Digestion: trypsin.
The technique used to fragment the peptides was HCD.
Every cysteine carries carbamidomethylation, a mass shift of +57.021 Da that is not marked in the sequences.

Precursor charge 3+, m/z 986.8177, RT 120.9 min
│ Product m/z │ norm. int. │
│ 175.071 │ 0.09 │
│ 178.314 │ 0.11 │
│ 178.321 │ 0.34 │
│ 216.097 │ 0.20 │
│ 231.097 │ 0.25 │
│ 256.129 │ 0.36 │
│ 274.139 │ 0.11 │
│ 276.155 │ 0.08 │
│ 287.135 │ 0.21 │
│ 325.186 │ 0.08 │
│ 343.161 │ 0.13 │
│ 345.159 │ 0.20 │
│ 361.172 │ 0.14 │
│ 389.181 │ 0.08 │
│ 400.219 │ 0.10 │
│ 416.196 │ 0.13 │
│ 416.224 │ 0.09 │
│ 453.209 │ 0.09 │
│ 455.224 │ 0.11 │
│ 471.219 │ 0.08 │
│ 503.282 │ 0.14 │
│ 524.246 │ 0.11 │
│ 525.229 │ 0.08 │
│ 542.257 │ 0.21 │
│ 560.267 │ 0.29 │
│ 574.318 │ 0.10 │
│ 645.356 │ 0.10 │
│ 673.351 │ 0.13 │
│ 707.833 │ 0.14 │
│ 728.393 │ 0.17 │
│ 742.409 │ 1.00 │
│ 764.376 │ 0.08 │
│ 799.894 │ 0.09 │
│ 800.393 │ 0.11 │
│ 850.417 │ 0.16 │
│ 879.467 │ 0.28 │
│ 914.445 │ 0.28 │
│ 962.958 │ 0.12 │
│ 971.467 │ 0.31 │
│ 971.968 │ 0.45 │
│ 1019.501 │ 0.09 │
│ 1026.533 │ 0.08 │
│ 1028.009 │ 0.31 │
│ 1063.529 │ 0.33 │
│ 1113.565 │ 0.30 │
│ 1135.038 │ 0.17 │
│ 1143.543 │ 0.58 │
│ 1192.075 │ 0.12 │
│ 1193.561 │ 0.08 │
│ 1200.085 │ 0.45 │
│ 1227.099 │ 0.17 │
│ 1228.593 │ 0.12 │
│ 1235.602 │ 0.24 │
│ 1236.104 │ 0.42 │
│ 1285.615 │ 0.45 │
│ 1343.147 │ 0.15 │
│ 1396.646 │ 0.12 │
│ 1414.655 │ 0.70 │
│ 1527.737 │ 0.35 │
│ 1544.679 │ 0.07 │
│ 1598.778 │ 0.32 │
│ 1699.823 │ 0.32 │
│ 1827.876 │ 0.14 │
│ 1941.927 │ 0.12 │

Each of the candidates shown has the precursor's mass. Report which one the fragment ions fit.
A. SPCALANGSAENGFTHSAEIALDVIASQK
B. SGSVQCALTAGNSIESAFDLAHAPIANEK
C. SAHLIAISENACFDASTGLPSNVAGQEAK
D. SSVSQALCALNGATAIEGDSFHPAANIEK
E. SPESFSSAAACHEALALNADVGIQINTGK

Option D: SSVSQALCALNGATAIEGDSFHPAANIEK.

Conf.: near certain
Assignments: y2 at 276.155 | y4 at 503.282 | y5 at 574.318 | y6 at 645.356 | y7 at 742.409 | y8 at 879.467 | y9 at 1026.533 | y10 at 1113.565 | y11 at 1228.593 | y12 at 1285.615 | y13 at 1414.655 | y13 2+ at 707.833 | y14 at 1527.737 | y14 2+ at 764.376 | y15 at 1598.778 | y15 2+ at 799.894 | y16 at 1699.823 | y16 2+ at 850.417 | y18 at 1827.876 | y18 2+ at 914.445 | y19 at 1941.927 | y19 2+ at 971.467 | y20 2+ at 1028.009 | y21 2+ at 1063.529 | y22 2+ at 1143.543 | y23 2+ at 1200.085 | y24 2+ at 1235.602 | y26 2+ at 1343.147 | b2 at 175.071 | b3 at 274.139 | b4 at 361.172 | b6 at 560.267 | b7 at 673.351 | y13-H2O at 1396.646 | y19-NH3 2+ at 962.958 | y20-NH3 2+ at 1019.501 | y22-NH3 2+ at 1135.038 | y24-NH3 2+ at 1227.099 | b3-H2O at 256.129 | b4-H2O at 343.161 | b5-H2O at 471.219 | b6-H2O at 542.257 | SQ internal at 216.097 | SQA internal at 287.135 | ALC internal at 345.159 | SQAL internal at 400.219 | ALCA internal at 416.196 | y15 2+ 13C at 800.393 | y19 2+ 13C at 971.968 | y24 2+ 13C at 1236.104